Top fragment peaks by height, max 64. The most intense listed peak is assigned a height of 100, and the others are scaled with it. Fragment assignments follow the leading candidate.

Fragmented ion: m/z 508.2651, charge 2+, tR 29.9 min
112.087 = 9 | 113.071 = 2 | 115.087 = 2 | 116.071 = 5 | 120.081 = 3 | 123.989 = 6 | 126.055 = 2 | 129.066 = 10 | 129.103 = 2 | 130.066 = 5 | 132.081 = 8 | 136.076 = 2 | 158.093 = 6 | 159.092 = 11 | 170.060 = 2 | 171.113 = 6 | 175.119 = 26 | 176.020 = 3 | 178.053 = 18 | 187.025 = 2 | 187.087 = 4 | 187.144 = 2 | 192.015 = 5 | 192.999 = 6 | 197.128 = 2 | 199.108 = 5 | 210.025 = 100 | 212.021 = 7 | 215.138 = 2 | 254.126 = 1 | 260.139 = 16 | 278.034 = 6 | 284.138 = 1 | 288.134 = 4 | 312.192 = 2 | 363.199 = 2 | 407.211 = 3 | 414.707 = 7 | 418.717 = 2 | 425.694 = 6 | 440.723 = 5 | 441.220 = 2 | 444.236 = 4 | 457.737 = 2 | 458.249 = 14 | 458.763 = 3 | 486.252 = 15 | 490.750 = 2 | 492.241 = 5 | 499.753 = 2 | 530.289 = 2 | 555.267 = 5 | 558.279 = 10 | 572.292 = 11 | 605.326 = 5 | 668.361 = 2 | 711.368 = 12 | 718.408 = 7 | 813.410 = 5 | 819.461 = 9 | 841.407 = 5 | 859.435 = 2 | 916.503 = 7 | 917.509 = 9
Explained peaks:
175.12  y1 +R
458.25  y3 +PW
572.29  y4 +N
457.74  y6++ +WR
288.13  b2 +TW
444.24  b3 +R
558.28  b4 +N
841.41  b6 +PW
158.09  y1-NH3
441.22  y3-NH3
555.27  y4-NH3
711.37  y5-NH3
260.14  a2
813.41  a6
499.75  precursor-NH3++
112.09  immonium R-NH3
159.09  immonium W
Likeliest peptide: TWRNPWR (confidence 95%)
PTMs: none
Matched intensity: 32%
Cleavages seen: 5 of 6
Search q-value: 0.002
Protein: Extracellular serine/threonine protein kinase FAM20C (FAM20C, Q8IXL6)
Residues: 402-408
Protein's organism: Homo sapiens
Stretches of unproven order: P5-W6

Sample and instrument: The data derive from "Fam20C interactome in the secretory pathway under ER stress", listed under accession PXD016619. The analysed material came from Homo sapiens. Proteins were subjected to digestion with trypsin. Instrument: Q Exactive; fragmentation: HCD.